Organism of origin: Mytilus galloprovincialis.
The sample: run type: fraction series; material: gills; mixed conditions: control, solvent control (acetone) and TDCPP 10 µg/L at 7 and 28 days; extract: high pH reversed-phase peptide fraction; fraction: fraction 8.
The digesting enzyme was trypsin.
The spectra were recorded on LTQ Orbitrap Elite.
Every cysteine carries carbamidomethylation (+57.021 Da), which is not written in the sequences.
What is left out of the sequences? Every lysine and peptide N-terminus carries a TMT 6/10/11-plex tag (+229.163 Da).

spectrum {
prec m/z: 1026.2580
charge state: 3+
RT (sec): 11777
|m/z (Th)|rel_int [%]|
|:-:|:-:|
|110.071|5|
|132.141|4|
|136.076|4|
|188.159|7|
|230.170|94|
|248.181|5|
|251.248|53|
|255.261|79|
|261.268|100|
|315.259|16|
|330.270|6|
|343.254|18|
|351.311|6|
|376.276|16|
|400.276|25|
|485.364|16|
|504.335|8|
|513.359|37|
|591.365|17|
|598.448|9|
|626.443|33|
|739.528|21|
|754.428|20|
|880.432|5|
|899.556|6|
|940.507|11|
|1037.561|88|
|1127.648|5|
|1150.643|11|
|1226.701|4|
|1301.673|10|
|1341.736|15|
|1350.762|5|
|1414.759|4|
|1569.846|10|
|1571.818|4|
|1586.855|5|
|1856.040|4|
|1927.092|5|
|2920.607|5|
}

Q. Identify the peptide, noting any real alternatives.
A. IGIIICGGNVDIDKLPWYSQK
Match confidence: 99%
Close rivals: none found

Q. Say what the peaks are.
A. y1 +K (376.276), y2 +Q (504.335), y3 +S (591.365), y4 +Y (754.428), y5 +W (940.507), y6 +P (1037.561), y7 +L (1150.643), b1 +I (343.254), b2 +G (400.276), b3 +I (513.359), b4 +I (626.443), b5 +I (739.528), b6 +C (899.556), b9 +GGN (1127.648), b10 +V (1226.701), b11 +D (1341.736), b13 +ID (1569.846), b14 +K (1927.092), a1 (315.259), a3 (485.364), a4 (598.448), imm Y (136.076), tag ion (230.170)

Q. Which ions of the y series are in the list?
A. y1, y2, y3, y4, y5, y6 and y7.

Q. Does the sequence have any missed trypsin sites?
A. 1, on the C-terminal side of K14.

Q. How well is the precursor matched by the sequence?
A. We calculate m/z 1026.2539, so the error is +4.0 ppm.